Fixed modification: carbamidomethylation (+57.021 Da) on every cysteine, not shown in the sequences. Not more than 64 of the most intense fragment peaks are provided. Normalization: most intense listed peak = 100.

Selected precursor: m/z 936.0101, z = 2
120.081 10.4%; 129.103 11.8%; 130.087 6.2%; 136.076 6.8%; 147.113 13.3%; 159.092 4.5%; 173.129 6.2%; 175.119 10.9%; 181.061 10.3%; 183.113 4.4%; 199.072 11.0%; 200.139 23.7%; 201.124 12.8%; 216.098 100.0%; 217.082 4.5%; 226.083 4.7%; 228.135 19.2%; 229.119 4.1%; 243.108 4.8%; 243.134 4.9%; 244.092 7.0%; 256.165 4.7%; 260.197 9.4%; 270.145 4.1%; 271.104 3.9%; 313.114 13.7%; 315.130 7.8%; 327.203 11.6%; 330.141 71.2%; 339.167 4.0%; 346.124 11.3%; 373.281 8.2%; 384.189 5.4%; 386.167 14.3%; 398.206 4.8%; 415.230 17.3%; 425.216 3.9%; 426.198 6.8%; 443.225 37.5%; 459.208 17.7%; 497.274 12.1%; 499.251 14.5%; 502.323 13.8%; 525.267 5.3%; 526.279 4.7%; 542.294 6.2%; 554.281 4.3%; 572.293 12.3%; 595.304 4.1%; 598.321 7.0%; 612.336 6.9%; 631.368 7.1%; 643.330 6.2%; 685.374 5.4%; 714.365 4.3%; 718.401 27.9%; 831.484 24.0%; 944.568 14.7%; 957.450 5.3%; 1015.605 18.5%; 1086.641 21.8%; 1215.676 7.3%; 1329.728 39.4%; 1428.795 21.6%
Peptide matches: {"SQNLVNEAAIISEELIK": 0.99}
Mods: none
Monoisotopic mass: 1870.0048 Da
Matched intensity: 81%
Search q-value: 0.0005
Residues the ladder does not order: S1-Q2
Marked peaks: 147.113 is y1+ +K | 260.197 is y2+ +I | 373.281 is y3+ +L | 502.323 is y4+ +E | 631.368 is y5+ +E | 718.401 is y6+ +S | 831.484 is y7+ +I | 944.568 is y8+ +I | 1015.605 is y9+ +A | 1086.641 is y10+ +A | 1215.676 is y11+ +E | 1329.728 is y12+ +N | 1428.795 is y13+ +V | 216.098 is b2+ +SQ | 330.141 is b3+ +N | 443.225 is b4+ +L | 542.294 is b5+ +V | 129.103 is y1-H2O+ | 130.087 is y1-NH3+ | 199.072 is b2-NH3+ | 313.114 is b3-NH3+ | 425.216 is b4-H2O+ | 426.198 is b4-NH3+ | 525.267 is b5-NH3+ | 415.230 is a4+ | 173.129 is int. IS-CO | 183.113 is int. IS-H2O | 200.139 is int. NL-CO | 201.124 is int. IS | 217.082 is int. SE | 226.083 is int. NE-H2O | 228.135 is int. NL | 243.108 is int. QN | 243.134 is int. EL | 244.092 is int. NE | 256.165 is int. AAI | 315.130 is int. NEA | 327.203 is int. NLV | 346.124 is int. SEE | 386.167 is int. NEAA | 459.208 is int. ISEE

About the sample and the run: Organisms in this study: Spodoptera frugiperda and Trichoplusia ni. Sample details: strain: Sf21; material: cells; extract: tryptic peptides, high pH reversed-phase prefractionated; method: MaxQuant Andromeda peak list, HCD FTMS. Proteins were subjected to digestion with trypsin. The software merged each recognised isotope cluster into one peak at charge 1.